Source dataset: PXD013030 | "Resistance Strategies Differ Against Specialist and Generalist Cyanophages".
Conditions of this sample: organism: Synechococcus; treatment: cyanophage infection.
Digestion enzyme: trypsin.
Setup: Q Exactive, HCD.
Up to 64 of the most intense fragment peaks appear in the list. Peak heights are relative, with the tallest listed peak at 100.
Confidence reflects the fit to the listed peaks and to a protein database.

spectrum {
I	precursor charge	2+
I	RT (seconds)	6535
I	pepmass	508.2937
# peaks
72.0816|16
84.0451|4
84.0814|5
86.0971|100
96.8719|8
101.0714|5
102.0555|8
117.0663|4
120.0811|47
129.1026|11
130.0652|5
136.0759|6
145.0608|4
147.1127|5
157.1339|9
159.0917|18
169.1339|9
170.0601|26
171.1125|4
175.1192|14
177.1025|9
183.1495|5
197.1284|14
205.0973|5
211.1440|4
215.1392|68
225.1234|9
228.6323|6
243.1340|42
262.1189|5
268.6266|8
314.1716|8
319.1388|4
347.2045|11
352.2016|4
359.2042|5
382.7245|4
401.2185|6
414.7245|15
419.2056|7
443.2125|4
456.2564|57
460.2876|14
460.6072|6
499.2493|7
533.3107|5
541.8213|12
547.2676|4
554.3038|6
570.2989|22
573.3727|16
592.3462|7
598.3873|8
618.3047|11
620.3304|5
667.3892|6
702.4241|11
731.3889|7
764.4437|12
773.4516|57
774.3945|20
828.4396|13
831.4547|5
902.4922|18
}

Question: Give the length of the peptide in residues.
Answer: Residue count: 9.

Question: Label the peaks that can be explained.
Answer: 84.0451 (immonium E-H2O), 86.0971 (immonium L/I), 102.0555 (immonium E), 175.1192 (y1), 215.1392 (a2), 225.1234 (b2-H2O), 243.1340 (b2), 314.1716 (b3), 347.2045 (y3), 443.2125 (b4), 460.2876 (y4), 573.3727 (y5), 773.4516 (y7), 902.4922 (y8)

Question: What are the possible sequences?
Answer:
- IEAELIATR, high, 99%
Looks chimeric with: ELGFNPPSR, 2+, precursor 508.76. Ions: 359.2042 (y3), 456.2564 (y4), 570.2989 (y5), 774.3945 (y7)